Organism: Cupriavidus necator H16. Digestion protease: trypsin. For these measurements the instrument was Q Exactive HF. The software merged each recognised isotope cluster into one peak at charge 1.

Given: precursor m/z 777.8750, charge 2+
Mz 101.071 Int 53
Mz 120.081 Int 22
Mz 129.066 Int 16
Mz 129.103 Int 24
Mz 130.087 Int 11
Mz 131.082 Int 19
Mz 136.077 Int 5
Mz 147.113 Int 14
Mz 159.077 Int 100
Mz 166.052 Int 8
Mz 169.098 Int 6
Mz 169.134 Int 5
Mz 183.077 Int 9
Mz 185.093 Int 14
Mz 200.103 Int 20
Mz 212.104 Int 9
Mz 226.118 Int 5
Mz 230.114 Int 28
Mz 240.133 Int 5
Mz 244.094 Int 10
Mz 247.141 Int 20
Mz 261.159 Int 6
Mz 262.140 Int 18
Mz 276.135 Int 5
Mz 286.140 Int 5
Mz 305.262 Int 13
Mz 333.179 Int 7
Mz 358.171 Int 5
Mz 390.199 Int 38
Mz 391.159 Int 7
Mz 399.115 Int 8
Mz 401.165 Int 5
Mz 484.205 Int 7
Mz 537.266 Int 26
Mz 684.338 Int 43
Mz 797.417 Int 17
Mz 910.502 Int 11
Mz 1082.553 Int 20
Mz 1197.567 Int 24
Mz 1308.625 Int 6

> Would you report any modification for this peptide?
Modifications to report: none.

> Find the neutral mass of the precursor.
Take the m/z, subtract 1.00728, multiply what remains by 2, and you get 1553.735 Da.

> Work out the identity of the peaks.
y1 +K 147.113, y2 +D 262.140, y3 +A 333.179, y4 +G 390.199, y5 +F 537.266, y6 +F 684.338, y7 +I 797.417, y8 +I 910.502, y10 +GD 1082.553, y11 +D 1197.567, b2 +TG 159.077, b3 +A 230.114, b4 +Q 358.171, y1-18 129.103, y1-17 130.087, y12-17 1308.625, b3-18 212.104, a2 131.082, internal GA 129.066, internal AQ 200.103, internal QD 244.094, internal IF 261.159, internal FGA 276.135, internal GDI 286.140, internal FGAD 391.159, internal DGDI 401.165, Q immonium 101.071, F immonium 120.081

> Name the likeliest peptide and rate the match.
TGAQDGDIIFFGADK
Probability: 0.99

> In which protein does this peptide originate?
Aspartate--tRNA(Asp/Asn) ligase (aspS, Q0KEG8), residues 389 to 403.

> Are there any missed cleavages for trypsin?
No missed cleavages.

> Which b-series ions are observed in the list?
b2, b3 and b4.

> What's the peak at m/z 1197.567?
That peak, m/z 1197.567, is y11: the last 11 residues (DGDIIFFGADK), charge 1+.